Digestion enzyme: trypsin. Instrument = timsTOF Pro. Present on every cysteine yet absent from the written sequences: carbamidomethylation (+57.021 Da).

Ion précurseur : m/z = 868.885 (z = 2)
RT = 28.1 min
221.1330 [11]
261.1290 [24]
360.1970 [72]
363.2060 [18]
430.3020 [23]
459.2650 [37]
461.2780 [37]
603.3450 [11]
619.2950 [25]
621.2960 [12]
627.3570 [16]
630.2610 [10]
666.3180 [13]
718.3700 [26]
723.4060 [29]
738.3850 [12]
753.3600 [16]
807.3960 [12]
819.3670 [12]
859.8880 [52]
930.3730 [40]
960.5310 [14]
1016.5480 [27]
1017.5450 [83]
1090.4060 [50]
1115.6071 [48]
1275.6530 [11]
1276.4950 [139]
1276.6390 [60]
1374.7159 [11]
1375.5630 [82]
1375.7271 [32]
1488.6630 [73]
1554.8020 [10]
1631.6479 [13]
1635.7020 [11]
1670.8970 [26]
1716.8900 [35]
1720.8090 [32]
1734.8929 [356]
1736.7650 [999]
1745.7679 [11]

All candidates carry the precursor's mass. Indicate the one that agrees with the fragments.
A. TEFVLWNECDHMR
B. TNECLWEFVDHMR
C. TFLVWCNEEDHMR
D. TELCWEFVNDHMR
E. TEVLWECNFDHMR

Answer: C
b and y ions matched: 1 for A, 1 for B, 8 for C, 1 for D and 2 for E.

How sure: 99%
Interpreted peaks:
* 1736.7650 = precursor
* 1276.4950 = y9
* 1375.5630 = y10
* 1488.6630 = y11
* 859.8880 = precursor-H2O++
* 1090.4060 = y8
* 930.3730 = y7
* 461.2780 = b4
* 807.3960 = b6
* 1635.7020 = y12
* 221.1330 = a2
Probably co-isolated: M(+15.99)LVVCVGENSQAGIIK/2 at m/z 867.46, with b2 261.1290, b3 360.1970, y4 430.3020, b4 459.2650, b5 619.2950, b6 718.3700, y10 1016.5480, y11 1115.6071, y12 1275.6530, y13 1374.7159